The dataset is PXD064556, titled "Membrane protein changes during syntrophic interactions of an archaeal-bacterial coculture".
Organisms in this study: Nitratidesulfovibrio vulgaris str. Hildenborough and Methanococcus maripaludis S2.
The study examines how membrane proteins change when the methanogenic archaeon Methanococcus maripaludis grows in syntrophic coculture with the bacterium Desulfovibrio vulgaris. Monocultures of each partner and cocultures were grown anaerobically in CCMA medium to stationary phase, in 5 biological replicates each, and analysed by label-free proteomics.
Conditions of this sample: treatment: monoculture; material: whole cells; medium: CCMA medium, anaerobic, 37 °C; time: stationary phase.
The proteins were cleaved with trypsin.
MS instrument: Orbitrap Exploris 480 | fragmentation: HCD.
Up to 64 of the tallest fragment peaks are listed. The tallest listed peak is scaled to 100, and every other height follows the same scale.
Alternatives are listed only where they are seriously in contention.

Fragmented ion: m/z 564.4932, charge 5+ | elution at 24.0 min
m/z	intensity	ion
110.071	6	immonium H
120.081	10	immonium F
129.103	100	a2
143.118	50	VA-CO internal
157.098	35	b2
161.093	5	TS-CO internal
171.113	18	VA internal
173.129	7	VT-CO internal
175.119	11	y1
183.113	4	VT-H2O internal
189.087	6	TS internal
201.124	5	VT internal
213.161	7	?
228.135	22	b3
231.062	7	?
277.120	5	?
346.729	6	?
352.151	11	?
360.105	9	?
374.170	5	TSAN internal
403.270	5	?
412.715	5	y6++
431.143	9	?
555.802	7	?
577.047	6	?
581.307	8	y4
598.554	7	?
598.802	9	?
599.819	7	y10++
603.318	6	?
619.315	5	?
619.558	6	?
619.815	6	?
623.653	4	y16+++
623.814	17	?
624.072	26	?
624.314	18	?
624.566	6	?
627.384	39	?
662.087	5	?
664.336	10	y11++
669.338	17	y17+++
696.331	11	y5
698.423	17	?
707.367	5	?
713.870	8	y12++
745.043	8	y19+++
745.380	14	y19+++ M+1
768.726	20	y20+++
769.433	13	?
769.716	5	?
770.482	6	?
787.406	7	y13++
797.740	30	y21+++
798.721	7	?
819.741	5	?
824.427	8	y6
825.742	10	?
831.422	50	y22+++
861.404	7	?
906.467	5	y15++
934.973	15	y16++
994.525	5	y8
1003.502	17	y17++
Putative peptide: GVAVTSANIHGTHFVEGFGIKDYKDR [99%]
Mods: none
Monoisotopic mass: 2817.4198 Da
Precursor error: +3.5 ppm
Bonds covered: 18 of 25
Protein match: Type-2 serine--tRNA ligase (serS, O30520)
Protein positions: 439-464
Organism: Methanococcus maripaludis
Order not fixed by the main ion series: G1-V2, N8-I9, T12-H13, G17-F18, G19-I20, Y23-D25